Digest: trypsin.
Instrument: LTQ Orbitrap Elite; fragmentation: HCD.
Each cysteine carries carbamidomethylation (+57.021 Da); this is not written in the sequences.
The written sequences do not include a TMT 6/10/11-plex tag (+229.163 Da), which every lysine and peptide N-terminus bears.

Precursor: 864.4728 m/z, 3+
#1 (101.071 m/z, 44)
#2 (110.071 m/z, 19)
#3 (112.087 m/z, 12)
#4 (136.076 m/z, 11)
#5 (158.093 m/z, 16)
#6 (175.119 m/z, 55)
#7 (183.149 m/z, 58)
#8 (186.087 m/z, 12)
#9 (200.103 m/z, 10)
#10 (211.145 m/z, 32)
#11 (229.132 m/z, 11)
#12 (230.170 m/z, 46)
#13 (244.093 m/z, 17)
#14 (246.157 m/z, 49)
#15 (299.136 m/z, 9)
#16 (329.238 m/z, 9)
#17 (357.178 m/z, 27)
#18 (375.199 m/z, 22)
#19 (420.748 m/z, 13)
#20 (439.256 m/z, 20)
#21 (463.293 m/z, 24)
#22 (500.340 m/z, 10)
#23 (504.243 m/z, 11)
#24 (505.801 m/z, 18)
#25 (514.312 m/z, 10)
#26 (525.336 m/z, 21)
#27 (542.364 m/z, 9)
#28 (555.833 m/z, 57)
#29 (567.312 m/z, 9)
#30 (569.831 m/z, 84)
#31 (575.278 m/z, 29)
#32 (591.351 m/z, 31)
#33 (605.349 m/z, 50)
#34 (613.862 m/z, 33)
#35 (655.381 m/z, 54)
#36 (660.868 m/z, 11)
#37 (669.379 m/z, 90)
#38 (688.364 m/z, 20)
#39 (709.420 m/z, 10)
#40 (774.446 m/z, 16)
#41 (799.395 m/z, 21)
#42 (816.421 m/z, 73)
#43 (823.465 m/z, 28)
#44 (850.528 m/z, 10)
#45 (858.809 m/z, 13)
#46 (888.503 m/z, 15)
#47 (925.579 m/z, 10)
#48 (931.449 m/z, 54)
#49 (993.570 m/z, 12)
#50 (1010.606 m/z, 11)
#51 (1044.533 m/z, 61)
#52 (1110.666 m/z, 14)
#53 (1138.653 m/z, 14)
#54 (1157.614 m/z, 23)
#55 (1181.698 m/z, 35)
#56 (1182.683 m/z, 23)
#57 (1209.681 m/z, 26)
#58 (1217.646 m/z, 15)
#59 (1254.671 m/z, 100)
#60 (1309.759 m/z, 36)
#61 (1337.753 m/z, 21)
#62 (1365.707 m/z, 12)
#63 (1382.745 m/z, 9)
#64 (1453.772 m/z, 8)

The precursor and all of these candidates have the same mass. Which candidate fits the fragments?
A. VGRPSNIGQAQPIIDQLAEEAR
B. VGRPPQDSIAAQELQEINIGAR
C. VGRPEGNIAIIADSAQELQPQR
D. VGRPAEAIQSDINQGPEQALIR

A, i.e. VGRPSNIGQAQPIIDQLAEEAR.

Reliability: near certain, 99%
Fragment matches: y11 at 1254.671, b11^2+ at 669.379, b9^2+ at 569.831, y7 at 816.421, y9 at 1044.533, PI-28 internal at 183.149, y1 at 175.119, y8 at 931.449, b10^2+ at 605.349, y2 at 246.157, cleaved tag at 230.170, immonium Q at 101.071, a11 at 1309.759, a10 at 1181.698, PI internal at 211.145, y5 at 575.278, b6-17 at 823.465, IDQ internal at 357.178, b10 at 1209.681, y10 at 1157.614, y3 at 375.199, b11 at 1337.753, b3-17 at 525.336, y7-17 at 799.395, PIID internal at 439.256, y6 at 688.364, b8^2+ at 505.801, DQ internal at 244.093, y1-17 at 158.093, b13^2+ at 774.446, b15^2+ at 888.503, a9 at 1110.666, b9 at 1138.653, precursor-17^3+ at 858.809, b6^2+ at 420.748, GQ internal at 186.087, immonium R-17 at 112.087, y12-17 at 1365.707, b8-17 at 993.570, y4 at 504.243, b8 at 1010.606, y2-17 at 229.132, b11-17^2+ at 660.868, b5-17 at 709.420, QA internal at 200.103, b1 at 329.238, b3 at 542.364, PIIDQ internal at 567.312, PSN internal at 299.136, y13 at 1453.772